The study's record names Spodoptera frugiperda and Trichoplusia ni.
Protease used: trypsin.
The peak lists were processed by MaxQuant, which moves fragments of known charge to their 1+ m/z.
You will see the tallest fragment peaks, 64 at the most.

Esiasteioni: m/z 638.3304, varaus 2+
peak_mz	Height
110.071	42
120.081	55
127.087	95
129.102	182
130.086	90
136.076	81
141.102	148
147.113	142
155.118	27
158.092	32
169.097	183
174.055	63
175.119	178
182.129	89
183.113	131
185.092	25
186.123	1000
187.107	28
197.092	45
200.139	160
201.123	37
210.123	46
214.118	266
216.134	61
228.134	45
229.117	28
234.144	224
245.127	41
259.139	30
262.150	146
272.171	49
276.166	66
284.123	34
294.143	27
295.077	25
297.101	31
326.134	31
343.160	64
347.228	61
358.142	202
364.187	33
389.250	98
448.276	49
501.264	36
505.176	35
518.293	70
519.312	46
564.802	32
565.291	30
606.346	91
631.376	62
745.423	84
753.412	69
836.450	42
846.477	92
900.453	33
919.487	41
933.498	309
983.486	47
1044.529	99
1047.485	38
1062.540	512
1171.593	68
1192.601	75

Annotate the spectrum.
158.092 -> y1-NH3 | 175.119 -> y1 | 186.123 -> a2 | 197.092 -> b2-NH3 | 200.139 -> int. NL-CO | 201.123 -> int. VE-CO | 214.118 -> b2 | 228.134 -> int. NL | 229.117 -> int. VE | 259.139 -> y2-NH3 | 276.166 -> y2 | 326.134 -> b3-NH3 | 343.160 -> b3 | 389.250 -> y3 | 501.264 -> y4-NH3 | 518.293 -> y4 | 631.376 -> y5 | 745.423 -> y6 | 933.498 -> y8 | 1044.529 -> y9-H2O | 1062.540 -> y9

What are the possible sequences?
NVESTNLEITR (near certain)

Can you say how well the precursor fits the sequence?
The computed m/z is 638.3306; the error is therefore -0.3 ppm.